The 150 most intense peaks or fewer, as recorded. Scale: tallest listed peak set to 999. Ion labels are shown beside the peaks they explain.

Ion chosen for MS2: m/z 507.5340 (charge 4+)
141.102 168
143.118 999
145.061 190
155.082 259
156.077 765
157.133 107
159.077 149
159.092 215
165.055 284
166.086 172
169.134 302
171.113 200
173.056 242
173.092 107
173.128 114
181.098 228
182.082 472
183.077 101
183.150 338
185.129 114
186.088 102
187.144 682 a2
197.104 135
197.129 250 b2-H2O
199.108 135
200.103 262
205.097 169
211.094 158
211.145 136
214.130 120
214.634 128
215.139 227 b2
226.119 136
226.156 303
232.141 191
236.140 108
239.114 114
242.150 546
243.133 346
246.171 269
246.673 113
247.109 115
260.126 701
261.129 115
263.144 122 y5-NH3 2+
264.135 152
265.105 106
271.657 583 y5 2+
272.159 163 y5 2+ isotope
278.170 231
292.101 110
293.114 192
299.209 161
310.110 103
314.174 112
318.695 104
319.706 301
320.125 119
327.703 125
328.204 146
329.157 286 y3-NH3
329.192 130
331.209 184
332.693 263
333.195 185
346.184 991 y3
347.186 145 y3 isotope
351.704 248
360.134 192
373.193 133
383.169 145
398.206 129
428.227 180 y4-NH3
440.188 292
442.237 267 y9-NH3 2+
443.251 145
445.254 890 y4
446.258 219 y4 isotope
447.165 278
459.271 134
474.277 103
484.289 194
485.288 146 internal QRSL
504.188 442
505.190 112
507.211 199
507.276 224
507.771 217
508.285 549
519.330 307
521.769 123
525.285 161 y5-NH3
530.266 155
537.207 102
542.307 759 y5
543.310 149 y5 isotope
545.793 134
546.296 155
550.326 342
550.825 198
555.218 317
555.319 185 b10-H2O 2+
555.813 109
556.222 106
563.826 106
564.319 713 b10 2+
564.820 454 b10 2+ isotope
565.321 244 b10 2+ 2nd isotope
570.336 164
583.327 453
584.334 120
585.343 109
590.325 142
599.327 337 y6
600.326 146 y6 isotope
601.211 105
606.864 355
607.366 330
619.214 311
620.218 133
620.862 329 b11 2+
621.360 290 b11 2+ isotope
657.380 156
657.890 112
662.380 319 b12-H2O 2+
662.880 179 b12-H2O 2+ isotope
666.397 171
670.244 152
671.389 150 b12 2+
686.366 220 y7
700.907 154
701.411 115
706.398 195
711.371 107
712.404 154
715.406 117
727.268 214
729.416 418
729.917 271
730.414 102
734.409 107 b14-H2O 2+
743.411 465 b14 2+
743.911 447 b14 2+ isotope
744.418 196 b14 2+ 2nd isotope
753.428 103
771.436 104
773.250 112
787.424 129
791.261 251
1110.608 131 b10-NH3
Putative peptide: TLARSNQRSLITSGPVGRN
Reliability: 90%
Also possible: -
Mods: none
Molecular formula: C83H147N31O28
Mass error: +1.8 ppm
Intensity explained: 32%
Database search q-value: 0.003
Protein: Putative Vitamin B12 transporter BtuB (NITMOv2_1830, A0A0K2GBC1)
Location: 302-320
Observed mass: 2026.107 Da
Specificity: one end was not made by the enzyme
Residues the ladder does not order: T1-L2, A3-L10, G17-N19

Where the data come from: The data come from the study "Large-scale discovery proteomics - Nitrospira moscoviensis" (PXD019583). The sample derives from Nitrospira moscoviensis. The peptides result from digestion with chymotrypsin. Instrument of acquisition: Q Exactive.